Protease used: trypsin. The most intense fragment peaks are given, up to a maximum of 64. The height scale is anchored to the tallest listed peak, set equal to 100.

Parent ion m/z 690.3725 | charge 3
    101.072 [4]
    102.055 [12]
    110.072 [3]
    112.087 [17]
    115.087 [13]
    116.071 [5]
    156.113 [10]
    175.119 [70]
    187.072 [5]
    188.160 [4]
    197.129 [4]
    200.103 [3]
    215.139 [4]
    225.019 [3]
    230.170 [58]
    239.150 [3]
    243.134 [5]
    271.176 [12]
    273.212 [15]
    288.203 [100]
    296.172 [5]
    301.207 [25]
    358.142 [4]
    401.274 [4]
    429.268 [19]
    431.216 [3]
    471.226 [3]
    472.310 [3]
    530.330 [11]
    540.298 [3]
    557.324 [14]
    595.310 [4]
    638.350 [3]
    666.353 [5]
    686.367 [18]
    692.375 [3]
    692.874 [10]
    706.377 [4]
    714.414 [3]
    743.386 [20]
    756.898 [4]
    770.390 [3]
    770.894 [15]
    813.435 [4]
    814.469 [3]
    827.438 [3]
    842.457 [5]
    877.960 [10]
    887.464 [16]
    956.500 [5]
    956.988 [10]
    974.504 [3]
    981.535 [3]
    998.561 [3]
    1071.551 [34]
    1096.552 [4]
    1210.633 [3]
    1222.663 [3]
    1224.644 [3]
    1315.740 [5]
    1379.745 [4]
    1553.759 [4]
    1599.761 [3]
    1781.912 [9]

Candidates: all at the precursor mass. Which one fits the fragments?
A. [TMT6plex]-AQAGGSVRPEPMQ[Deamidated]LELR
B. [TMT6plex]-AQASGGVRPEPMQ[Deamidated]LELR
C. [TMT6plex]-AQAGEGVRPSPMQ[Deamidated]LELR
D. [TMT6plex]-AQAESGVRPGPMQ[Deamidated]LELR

Option C, [TMT6plex]-AQAGEGVRPSPMQ[Deamidated]LELR.

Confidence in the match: strong
Ion assignments: y(1) 175.119, y(2) 288.203, y(4) 530.330, y(7) 887.464, y(8) 974.504, y(9) 1071.551, y(12)^2 692.375, y(13)^2 756.898, b(1) 301.207, b(2) 429.268, b(4) 557.324, b(5) 686.367, b(6) 743.386, b(7) 842.457, b(8) 998.561, b(13)^2 770.390, b(15) 1781.912, y(2)-NH3 271.176, y(8)-H2O 956.500, y(10)-NH3 1210.633, b(4)-NH3 540.298, b(8)-NH3 981.535, a(1) 273.212, a(2) 401.274, a(3) 472.310, internal-GE 187.072, internal-QA 200.103, internal-Q[Deamidated]L-CO 215.139, internal-Q[Deamidated]L 243.134, internal-PMQ[Deamidated] 358.142, internal-PMQ[Deamidated]L 471.226, immonium Q 101.072, immonium E 102.055, immonium R-NH3 112.087, tag ion 230.170